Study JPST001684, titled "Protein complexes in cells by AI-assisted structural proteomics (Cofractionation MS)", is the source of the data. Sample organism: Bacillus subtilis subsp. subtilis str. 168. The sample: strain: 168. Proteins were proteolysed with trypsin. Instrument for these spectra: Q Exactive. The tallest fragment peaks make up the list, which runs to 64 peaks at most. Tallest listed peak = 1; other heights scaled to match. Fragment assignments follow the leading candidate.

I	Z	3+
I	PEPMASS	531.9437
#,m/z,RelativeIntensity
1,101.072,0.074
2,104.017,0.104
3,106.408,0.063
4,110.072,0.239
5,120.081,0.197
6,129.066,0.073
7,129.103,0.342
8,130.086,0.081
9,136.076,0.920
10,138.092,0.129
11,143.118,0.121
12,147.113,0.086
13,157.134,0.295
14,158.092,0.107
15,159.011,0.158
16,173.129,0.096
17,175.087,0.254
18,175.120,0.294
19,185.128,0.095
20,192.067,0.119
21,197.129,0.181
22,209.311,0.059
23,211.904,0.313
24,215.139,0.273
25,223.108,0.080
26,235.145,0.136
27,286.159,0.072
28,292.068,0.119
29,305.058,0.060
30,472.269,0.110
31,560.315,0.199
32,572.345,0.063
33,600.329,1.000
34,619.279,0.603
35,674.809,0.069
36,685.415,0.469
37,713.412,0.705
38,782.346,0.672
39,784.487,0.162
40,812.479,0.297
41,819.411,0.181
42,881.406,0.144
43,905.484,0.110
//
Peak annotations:
175.120 → y1 +R
619.279 → y5
782.346 → y6 +Y
881.406 → y7 +V
472.269 → b4
600.329 → b6 +AG
713.412 → b7 +I
812.479 → b8 +V
158.092 → y1-NH3
685.415 → a7
784.487 → a8
101.072 → int(AG-CO)
129.066 → int(AG)
157.134 → int(AI-CO)
185.128 → int(AI)
136.076 → Y immonium
Putative peptide: RAIMAGIVYSNENR [90%]
Modifications: none
Theoretical neutral mass: 1592.8093 Da
Mass error: -0.0 ppm
Matched intensity: 61%
Bond coverage: 6 of 13
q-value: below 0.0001
From protein: Putative rRNA methyltransferase YqxC (yqxC, P19672)
Protein positions: 26-39
Observed mass: 1592.809 Da
Order taken from the database: R1-M4, A5-G6, S10-N13